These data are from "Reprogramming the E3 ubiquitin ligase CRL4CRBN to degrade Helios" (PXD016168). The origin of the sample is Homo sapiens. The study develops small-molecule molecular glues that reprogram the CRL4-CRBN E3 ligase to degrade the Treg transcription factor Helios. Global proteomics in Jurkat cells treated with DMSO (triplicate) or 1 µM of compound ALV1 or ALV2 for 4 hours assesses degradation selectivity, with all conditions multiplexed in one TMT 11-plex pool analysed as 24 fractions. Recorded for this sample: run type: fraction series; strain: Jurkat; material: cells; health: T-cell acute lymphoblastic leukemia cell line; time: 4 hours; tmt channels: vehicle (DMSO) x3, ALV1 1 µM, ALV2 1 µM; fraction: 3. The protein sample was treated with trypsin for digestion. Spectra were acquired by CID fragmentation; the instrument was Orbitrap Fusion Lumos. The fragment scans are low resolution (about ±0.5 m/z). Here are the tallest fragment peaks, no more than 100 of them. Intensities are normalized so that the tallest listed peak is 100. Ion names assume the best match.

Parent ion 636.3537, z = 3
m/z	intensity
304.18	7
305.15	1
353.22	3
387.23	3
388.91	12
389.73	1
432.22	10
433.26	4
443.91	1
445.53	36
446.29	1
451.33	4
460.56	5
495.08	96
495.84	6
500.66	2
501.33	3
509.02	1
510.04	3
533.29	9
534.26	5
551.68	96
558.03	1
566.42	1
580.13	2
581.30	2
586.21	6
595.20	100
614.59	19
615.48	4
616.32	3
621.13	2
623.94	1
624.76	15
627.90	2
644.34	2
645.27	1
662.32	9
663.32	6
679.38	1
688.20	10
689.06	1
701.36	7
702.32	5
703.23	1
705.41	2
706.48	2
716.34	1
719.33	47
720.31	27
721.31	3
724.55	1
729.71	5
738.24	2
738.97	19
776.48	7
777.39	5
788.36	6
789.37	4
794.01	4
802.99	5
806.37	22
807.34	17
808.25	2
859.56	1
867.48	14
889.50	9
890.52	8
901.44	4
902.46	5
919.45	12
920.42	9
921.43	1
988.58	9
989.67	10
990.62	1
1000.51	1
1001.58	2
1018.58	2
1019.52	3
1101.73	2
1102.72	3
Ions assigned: 595.20 b9++, 495.08 b7++, 551.68 b8++, 719.33 y6+, 445.53 b6++, 720.31 y6+ iso1, 806.37 y7+, 614.59 b10-H2O++, 919.45 y8+, 388.91 b5++, 432.22 y3+, 688.20 b11++, 533.29 y4+, 988.58 b7+, 662.32 y5+, 889.50 b6+, 920.42 y8+ iso1, 701.36 y6-H2O+, 304.18 y2+, 776.48 b5+, 788.36 y7-H2O+, 902.46 y8-NH3+, 901.44 y8-H2O+, 433.26 y3+ iso1, 1018.58 y9+, 1101.73 b8+
Peptide: [TMT6plex]-SFLQALVLSGETQER - high
Modifications: a TMT 6/10/11-plex tag on the N-terminus
Molecular formula: C81[13C]4H140N21[15N]O27
Mass error: +1.6 ppm
Intensity explained: 73%
Cleavages seen: 9 of 14
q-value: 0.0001
From protein: PH and SEC7 domain-containing protein 4 (PSD4, Q8NDX1)
Location: 641-655
Residues whose order the peaks leave open: S1-A5, E14-R15